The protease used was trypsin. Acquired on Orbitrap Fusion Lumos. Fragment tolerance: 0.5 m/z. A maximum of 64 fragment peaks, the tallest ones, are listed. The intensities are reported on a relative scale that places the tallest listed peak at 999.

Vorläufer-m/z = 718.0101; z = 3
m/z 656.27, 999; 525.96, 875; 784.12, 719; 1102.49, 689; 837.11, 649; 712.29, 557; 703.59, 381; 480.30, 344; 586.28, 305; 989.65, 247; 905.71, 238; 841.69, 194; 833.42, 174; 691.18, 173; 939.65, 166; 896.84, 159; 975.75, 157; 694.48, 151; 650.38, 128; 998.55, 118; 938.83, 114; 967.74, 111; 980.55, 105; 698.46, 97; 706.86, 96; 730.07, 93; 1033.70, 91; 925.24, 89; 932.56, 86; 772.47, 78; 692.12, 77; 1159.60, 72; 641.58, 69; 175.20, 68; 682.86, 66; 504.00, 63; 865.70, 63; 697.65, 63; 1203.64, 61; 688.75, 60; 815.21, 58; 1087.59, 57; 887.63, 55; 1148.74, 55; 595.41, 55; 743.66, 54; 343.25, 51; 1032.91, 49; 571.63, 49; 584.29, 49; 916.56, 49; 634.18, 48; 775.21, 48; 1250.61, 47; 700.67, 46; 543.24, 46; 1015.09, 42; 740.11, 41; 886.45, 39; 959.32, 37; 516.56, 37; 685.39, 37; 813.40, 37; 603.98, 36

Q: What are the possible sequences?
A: ADRQDWNTDTVRVDGFTR
Est. probability: 0.99

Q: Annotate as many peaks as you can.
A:
ion	m/z
y1+	175.20
y4+	480.30
y5+	595.41
y6+	694.48
y9++	525.96
y11++	634.18
y12++	691.18
y13++	784.12
y14++	841.69
y15++	905.71
y16+++	656.27
b3+	343.25
b5+	586.28
b6+	772.47
b7+	886.45
b9+	1102.49
b10+	1203.64
b12++	730.07
b14++	837.11
b15++	865.70
b16++	938.83
b17++	989.65
y7-NH3+	833.42
y8-NH3+	932.56
b17-H2O++	980.55
y15-H2O++ or y15-NH3++	896.84
precursor-H2O+++	712.29

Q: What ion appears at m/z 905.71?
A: m/z 905.71, ion y15++, the last 15 residues (QDWNTDTVRVDGFTR), charge 2+.